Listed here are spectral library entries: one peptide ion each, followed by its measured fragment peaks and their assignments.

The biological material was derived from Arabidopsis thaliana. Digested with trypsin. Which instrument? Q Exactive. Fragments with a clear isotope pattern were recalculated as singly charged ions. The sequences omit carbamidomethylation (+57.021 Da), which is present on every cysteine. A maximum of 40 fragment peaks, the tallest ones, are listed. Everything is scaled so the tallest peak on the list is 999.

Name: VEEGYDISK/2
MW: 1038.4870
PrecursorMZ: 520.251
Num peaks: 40
72.08 999 Imm-V
74.06 50
84.05 229 Imm-E-H2O
84.08 278 Imm-K-NH3
85.03 50
86.10 647 Imm-L/I
101.07 85
102.06 198 Imm-E
104.11 68
110.07 228
120.08 201
122.02 58
129.10 390 y1-H2O
136.08 196 Imm-Y
147.11 134 y1
149.04 96
167.06 64
173.13 120
175.12 220
185.16 51
201.12 391 a2
229.12 299 b2
234.14 87 y2
245.11 472
299.06 655
343.18 65
390.73 77
403.65 109
416.04 110
462.26 52 y4
465.16 93
501.25 51
510.76 209
511.28 82
517.26 55
663.70 51
682.34 148 y6
795.35 55
811.38 231 y7
940.42 98 y8
ID confidence: 99%

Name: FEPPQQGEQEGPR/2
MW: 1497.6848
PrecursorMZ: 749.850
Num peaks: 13
120.08 18 Imm-F
226.12 14 int. PQ
249.12 27 a2
277.12 27 b2
329.19 27 y3
505.73 12 y9-H2O^2
554.75 10 y10-NH3^2
772.36 32 y7
894.40 18
900.42 26 y8
1028.47 19 y9
1125.53 151 y10
1222.58 999 y11
ID confidence: 99%